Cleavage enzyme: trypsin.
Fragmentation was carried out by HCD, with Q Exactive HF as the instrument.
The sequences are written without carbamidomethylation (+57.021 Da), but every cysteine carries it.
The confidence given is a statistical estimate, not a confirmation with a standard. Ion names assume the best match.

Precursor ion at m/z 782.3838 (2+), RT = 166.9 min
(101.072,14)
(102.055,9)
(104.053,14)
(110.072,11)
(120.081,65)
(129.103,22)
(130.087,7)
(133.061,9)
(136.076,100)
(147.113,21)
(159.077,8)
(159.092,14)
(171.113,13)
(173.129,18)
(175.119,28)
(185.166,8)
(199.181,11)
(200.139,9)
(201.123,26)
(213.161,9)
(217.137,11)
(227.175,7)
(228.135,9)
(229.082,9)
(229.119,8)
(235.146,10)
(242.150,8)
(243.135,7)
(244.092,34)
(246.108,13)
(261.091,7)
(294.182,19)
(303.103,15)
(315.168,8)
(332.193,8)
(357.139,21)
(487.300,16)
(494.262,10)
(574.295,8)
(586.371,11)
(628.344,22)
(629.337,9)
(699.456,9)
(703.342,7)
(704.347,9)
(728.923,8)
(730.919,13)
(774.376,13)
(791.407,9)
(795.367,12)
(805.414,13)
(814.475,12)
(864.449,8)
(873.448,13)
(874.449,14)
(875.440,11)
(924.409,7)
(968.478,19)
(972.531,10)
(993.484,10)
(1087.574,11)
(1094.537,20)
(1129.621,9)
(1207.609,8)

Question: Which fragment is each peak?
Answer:
  101.07 immonium Q
  102.06 immonium E
  120.08 immonium F
  129.10 y1-18
  130.09 y1-17
  147.11 y1
  229.08 b2
  294.18 y2
  357.14 b3
  494.26 y4
  864.45 y7
  993.48 y8
  1094.54 y9
  1207.61 y10

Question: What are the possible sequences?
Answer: (+42.01)-ADQLTEEQIAEFK [99%]
Probable second peptide in the scan: SLDWNAEYEVYVVAENQQGK/3 at m/z 781.37, with b2 201.12, y3 332.19, y5 574.30, y6 703.34, y7 774.38, y8 873.45